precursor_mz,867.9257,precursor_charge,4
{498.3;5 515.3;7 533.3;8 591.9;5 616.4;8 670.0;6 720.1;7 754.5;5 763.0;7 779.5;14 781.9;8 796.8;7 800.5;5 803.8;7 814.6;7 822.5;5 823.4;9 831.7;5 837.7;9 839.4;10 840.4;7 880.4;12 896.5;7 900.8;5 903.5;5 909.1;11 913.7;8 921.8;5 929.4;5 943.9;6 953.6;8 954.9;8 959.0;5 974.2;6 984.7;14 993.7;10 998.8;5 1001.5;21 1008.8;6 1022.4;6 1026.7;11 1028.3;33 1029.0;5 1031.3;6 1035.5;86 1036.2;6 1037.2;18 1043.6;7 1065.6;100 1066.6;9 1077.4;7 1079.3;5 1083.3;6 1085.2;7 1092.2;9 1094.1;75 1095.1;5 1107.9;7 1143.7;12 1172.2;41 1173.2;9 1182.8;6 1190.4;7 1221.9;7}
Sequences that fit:
1. ASNLPMSVIIVGVGGADFEAMEQLDADGGPLHTR with an M+1 precursor, 25%
2. ASNLPMSVIIVGVGGADFEAMEQ[Deamidated]LDADGGPLHTR, 10%
Neutral mass: 3467.674 Da (M+1 peak)
Peak labels, taking the likeliest candidate: y_17²⁺ = 943.9, y_18²⁺ = 1001.5, y_19²⁺ = 1037.2, y_20²⁺ = 1065.6, y_21²⁺ = 1094.1, y_22²⁺ = 1143.7, y_23²⁺ = 1172.2, y_23³⁺ = 781.9, b_8 = 800.5, b_10 = 1026.7, b_12 = 1182.8, b_9-NH3 = 896.5, y_30³⁺ or y_19-H2O²⁺ = 1028.3

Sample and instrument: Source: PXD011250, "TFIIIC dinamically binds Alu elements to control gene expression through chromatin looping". The biological material was derived from Homo sapiens. Experimental condition: extract: chromatin immunoprecipitation, on-bead tryptic digest. Digest: trypsin. The instrument was LTQ Orbitrap Velos, and the fragmentation method was CID. Fragments were measured at unit resolution, so match them within 0.5 m/z.